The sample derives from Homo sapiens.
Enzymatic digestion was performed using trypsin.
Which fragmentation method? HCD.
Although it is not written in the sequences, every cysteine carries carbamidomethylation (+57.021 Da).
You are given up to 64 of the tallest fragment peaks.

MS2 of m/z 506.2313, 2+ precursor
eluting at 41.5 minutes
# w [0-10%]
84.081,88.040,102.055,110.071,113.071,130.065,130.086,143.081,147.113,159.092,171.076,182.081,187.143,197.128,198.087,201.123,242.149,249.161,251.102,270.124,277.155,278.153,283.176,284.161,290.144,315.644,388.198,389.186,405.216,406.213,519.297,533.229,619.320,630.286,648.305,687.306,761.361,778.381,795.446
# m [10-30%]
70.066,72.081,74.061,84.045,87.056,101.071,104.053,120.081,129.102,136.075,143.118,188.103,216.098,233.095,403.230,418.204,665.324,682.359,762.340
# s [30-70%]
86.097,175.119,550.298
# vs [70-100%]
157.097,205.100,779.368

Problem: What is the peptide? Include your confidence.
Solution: TMNN[Deamidated]FLDR, 99%

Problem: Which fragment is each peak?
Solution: 205.100 = a2, 779.368 = y6, 86.097 = immonium L/I, 550.298 = y4, 175.119 = y1, 665.324 = y5, 74.061 = a1, 233.095 = b2, 87.056 = immonium N, 104.053 = immonium M, 403.230 = y3, 762.340 = y6-NH3, 120.081 = immonium F, 290.144 = y2, 88.040 = immonium D, 761.361 = y6-H2O

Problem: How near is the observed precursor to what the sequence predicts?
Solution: The mass error is -1.1 ppm, as the calculated m/z is 506.2318.

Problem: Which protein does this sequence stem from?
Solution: Desmoglein-1 (DSG1, Q02413), residues 220 to 227.

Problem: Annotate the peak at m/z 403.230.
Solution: Peak m/z 403.230 -> y3: the last 3 residues (LDR), charge 1+.

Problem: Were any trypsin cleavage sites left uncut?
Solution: No missed cleavages.